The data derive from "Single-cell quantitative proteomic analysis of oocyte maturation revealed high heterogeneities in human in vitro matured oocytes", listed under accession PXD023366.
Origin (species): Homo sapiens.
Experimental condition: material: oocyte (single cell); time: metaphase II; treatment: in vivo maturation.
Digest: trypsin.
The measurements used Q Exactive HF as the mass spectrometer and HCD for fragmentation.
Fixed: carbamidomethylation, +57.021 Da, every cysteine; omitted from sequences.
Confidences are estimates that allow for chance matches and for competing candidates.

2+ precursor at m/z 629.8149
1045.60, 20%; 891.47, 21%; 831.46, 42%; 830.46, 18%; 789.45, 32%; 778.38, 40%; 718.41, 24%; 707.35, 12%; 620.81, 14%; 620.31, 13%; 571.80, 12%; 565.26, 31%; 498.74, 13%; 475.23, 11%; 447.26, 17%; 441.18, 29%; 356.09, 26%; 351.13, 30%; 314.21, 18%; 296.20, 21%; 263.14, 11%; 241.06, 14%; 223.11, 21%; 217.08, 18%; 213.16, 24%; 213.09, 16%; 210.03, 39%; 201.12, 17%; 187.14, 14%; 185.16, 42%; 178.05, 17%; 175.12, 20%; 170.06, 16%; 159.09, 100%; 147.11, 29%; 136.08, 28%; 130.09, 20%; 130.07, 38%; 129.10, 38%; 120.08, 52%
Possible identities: {"NLHGDGIALWY": "50%", "NLHGDGLAIWY": "10%", "none of these": "40%"}
The I/L forms fit the peaks equally well.
Precursor neutral mass: 1257.615 Da
Fragment assignments (first sequence):
159.09  imm W
778.38  b8
136.08  imm Y
891.47  b9
620.81  precursor-H2O^2
707.35  b7